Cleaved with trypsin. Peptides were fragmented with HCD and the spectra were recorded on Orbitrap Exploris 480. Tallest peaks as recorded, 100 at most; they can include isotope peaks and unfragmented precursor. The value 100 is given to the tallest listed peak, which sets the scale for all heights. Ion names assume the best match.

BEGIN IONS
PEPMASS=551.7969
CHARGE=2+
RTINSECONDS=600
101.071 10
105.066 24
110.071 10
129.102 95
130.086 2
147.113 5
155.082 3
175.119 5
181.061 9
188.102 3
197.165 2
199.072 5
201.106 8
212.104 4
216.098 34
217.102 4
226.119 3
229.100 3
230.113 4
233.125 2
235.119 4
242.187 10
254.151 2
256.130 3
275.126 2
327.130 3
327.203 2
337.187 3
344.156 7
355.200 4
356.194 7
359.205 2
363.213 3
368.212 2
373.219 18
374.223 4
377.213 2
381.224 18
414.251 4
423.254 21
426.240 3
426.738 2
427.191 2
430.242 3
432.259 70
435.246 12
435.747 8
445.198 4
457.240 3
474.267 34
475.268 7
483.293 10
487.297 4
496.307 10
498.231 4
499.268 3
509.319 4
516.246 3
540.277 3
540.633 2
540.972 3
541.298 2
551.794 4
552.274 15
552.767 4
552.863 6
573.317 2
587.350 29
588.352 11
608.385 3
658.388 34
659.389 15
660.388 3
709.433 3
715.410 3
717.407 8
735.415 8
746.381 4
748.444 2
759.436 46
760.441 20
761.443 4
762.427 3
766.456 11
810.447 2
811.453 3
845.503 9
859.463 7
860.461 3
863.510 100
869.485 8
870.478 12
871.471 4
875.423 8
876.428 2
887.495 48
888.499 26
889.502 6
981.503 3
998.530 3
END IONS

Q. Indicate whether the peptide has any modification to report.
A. No modifications to list.

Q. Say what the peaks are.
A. y1 at 175.119 | y3 at 373.219 | y4 at 474.267 | y5 at 587.350 | y6 at 658.388 | y7 at 759.436 | y8 at 887.495 | b2 at 216.098 | b3 at 344.156 | b5 at 516.246 | y3-NH3 at 356.194 | y4-NH3 at 457.240 | y8-H2O at 869.485 | y8-H2O++ at 435.246 | y9-NH3 at 998.530 | b2-NH3 at 199.072 | b3-NH3 at 327.130 | b4-H2O at 427.191 | b5-H2O at 498.231 | a2 at 188.102 | p++ at 551.794 | imm(Q) at 101.071 | b2 iso1 at 217.102 | y3 iso1 at 374.223 | y8-H2O++ iso1 at 435.747 | y4 iso1 at 475.268 | y5 iso1 at 588.352 | y6 iso1 at 659.389 | y6 iso2 at 660.388 | y7 iso1 at 760.441 | y7 iso2 at 761.443 | y8 iso1 at 888.499 | y8 iso2 at 889.502

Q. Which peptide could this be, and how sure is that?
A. SQQTAITPTR
Assignment confidence: 0.99

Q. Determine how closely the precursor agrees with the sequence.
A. Referenced to the computed m/z of 551.7962, the error is +1.3 ppm.